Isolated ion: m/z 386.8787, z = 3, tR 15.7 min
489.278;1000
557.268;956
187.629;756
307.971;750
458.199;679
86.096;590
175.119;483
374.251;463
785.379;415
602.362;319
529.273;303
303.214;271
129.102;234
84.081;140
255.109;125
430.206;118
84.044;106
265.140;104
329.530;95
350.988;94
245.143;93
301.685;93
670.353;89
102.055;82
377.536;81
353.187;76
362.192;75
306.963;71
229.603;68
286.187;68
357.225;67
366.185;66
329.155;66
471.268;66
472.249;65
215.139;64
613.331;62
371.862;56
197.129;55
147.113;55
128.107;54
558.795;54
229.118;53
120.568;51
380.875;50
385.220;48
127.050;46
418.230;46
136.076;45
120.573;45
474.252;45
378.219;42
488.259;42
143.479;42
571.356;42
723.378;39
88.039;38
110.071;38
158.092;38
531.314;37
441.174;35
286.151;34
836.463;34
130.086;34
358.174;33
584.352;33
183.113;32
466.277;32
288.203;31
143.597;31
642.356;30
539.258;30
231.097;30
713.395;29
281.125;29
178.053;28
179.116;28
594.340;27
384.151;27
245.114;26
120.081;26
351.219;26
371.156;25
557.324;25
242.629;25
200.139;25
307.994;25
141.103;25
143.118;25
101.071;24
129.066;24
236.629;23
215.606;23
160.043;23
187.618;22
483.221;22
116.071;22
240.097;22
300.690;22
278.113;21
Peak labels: y1 +R at 175.12, y2 +K at 303.21, y3 +A at 374.25, y3 2+ at 187.63, y4 +D at 489.28, y4 2+ at 245.14, y5 +L at 602.36, y5 2+ at 301.69, y6 2+ +V at 351.22, y8 3+ +RE at 329.53, b2 +[Carbamidomethyl]-DR at 329.16, b3 +E at 458.20, b3 2+ at 229.60, b4 +V at 557.27, b5 +L at 670.35, b6 +D at 785.38, y1-NH3 at 158.09, y2-NH3 at 286.19, y2-NH3 2+ at 143.60, y3-NH3 at 357.23, y3-NH3 2+ at 179.12, y4-H2O at 471.27, y4-NH3 at 472.25, y4-NH3 2+ at 236.63, y5-H2O at 584.35, b3-NH3 at 441.17, b4-H2O at 539.26, a3 at 430.21, a4 at 529.27, a5 at 642.36, precursor-H2O 3+ at 380.88, int(AK) at 200.14, int(EV) at 229.12, int(RE) at 286.15, int(REV) at 385.22, Imm-E-H2O at 84.04, Imm-K-NH3 at 84.08, Imm-L/I at 86.10, Imm-D at 88.04, Imm-E at 102.06
Call: [Carbamidomethyl]-DREVLDAKR (tentative, 50%); or DRE[Carbamidomethyl]VLDAKR (speculative, 15%); or D[Carbamidomethyl]REVLDAKR (speculative, 5%)
Observed mass: 1157.614 Da

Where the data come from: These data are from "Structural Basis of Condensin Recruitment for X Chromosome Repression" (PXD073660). The sample was taken from Caenorhabditis elegans. Conditions of this sample: treatment: BS3 cross-linking; dose: 0.5 mM BS3; extract: in-gel trypsin digest of cross-linked bands. The proteins had been digested by trypsin. Acquired on Orbitrap Ascend.